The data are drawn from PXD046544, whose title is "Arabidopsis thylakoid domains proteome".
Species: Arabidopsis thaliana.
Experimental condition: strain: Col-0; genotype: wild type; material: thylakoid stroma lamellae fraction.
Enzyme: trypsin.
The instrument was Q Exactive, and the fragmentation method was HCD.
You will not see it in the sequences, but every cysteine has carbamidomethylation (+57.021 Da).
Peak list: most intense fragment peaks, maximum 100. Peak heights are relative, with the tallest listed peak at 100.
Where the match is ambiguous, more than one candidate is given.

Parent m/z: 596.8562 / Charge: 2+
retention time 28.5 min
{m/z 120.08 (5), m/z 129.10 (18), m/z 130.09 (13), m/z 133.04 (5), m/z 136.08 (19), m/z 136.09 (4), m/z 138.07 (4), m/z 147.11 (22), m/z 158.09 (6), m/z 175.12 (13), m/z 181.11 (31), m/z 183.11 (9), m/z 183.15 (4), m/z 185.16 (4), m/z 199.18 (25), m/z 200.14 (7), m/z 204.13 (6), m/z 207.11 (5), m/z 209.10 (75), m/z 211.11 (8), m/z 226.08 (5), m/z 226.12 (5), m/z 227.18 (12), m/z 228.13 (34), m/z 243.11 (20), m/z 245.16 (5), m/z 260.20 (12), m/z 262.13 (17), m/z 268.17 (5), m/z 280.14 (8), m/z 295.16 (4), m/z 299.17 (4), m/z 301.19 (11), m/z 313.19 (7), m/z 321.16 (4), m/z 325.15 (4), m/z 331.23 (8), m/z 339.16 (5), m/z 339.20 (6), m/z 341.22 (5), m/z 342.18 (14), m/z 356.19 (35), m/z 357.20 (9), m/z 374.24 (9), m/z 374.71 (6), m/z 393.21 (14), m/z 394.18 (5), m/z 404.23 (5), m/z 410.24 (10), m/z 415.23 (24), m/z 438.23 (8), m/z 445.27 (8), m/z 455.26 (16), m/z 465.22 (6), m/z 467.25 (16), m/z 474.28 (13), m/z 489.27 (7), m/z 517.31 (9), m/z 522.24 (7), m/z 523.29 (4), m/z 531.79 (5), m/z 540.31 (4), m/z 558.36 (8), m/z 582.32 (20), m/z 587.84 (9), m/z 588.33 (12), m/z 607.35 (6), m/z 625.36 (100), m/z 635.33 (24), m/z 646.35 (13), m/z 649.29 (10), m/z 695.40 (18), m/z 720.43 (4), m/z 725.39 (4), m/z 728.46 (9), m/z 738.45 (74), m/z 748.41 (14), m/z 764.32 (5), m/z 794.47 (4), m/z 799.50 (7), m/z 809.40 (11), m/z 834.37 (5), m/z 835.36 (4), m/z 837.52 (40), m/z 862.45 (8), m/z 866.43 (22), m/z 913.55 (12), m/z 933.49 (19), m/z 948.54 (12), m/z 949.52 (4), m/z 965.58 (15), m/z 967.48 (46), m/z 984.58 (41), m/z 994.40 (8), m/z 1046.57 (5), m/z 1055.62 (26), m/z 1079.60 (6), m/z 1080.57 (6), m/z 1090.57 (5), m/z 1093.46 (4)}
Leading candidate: INQVLPIGGPGK
Confidence: 99%
Mods: none
Chemical formula: C54H93N15O15
Precursor error: +0.2 ppm
Explained intensity: 36%
Bonds covered: 9 of 11
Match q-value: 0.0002
What each peak is: 147.11 = y1, 204.13 = y2, 301.19 = y3, 415.23 = y5, 625.36 = y7, 313.19 = y7^2+, 738.45 = y8, 837.52 = y9, 965.58 = y10, 540.31 = y11^2+, 228.13 = b2, 356.19 = b3, 455.26 = b4, 129.10 = y1-18, 130.09 = y1-17, 948.54 = y10-17, 211.11 = b2-17, 339.16 = b3-17, 438.23 = b4-17, 200.14 = a2, 268.17 = internal-PIG, 341.22 = internal-QVL, 342.18 = internal-NQV
Looks chimeric with: HAANAGLLNALK (2+), giving 209.10 = b2, 260.20 = y2, 280.14 = b3, 331.23 = y3, 394.18 = b4, 445.27 = y4, 465.22 = b5, 522.24 = b6, 558.36 = y5, 635.33 = b7, 728.46 = y7, 748.41 = b8, 799.50 = y8, 862.45 = b9, 913.55 = y9, 933.49 = b10, 984.58 = y10, 1046.57 = b11, 1055.62 = y11